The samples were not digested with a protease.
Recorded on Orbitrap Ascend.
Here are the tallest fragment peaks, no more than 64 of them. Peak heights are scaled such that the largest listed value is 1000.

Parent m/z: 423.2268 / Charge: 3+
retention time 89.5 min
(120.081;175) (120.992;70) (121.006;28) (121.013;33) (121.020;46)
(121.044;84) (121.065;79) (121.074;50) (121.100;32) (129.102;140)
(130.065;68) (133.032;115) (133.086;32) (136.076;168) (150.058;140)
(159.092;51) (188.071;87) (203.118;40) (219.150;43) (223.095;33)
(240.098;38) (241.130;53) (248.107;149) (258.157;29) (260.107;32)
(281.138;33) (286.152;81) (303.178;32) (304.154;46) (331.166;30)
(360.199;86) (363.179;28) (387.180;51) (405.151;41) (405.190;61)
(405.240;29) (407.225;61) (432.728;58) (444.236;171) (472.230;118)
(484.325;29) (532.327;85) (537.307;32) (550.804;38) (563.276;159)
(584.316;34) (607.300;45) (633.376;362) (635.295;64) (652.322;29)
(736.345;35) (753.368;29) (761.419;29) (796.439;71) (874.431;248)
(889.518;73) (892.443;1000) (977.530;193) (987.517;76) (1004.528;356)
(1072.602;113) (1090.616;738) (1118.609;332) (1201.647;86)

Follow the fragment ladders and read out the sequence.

Precursor m/z = 423.2268, charge = 3+, neutral mass = 1266.659 Da.

We read the y series from the C-terminus, starting from water plus a proton (19.018):
y1 150.058: +131.040 = M
y? 532.327: +382.269 = a gap, left open
y? 633.376: +101.049 = T
y? 796.439: +163.063 = Y
Beyond the last y ion, up to the whole peptide (MH+): 471.23 = a gap, left open

Starting from a proton (1.007), the b series reads from the N-terminus:
b2 286.152: +285.145 = a gap that may be E + R, or V + W (this step gives no order)
b3 472.230: +186.078 = W
b4 635.295: +163.065 = Y
b5 736.345: +101.050 = T
b6 892.443: +156.098 = R
b8 1118.609: +226.166 = a gap consistent with L/I + L/I
From the final b ion to the whole peptide (MH+ minus water): 131.05 = M

Sequence with mass gaps: <285.145>WYTR<226.166>M.

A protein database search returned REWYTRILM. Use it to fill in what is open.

285.145: RE, 285.144 by calculation
226.166: IL, 226.168 by calculation
The whole peptide comes to 1266.654 Da, against 1266.659 measured.

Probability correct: 99%
Peak annotations: 892.443 -> b6, 1090.616 -> a8, 633.376 -> y5, 1118.609 -> b8, 874.431 -> b6-18, 444.236 -> a3, 136.076 -> imm Y, 150.058 -> y1, 472.230 -> b3, 532.327 -> y4, 286.152 -> b2, 987.517 -> b7-18, 796.439 -> y6, 635.295 -> b4, 159.092 -> imm W, 607.300 -> a4, 550.804 -> b8-18^2+, 736.345 -> b5, 258.157 -> a2, 484.325 -> internal TRIL